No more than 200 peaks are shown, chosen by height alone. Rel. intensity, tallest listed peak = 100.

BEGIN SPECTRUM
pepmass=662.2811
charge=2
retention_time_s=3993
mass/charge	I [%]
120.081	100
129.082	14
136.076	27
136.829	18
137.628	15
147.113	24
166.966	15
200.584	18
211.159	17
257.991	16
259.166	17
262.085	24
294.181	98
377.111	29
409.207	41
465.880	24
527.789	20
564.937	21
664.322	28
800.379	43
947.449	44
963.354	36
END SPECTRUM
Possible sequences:
- M[+15.9949]NDFDYLDFK: 0.99
PTMs: oxidation on M1
Share of listed intensity explained: 63%
Neutral mass: 1322.548 Da
Peak assignments:
* 147.11 = y1+
* 294.18 = y2+
* 409.21 = y3+
* 800.38 = y6+
* 947.45 = y7+
* 262.09 = b2+
* 377.11 = b3+
* 120.08 = immonium F
* 136.08 = immonium Y

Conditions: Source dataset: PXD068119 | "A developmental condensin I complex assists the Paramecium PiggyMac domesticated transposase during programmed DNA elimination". The sample derives from Paramecium tetraurelia. Proteolytic enzyme: trypsin. The instrument in this experiment was timsTOF Pro 2.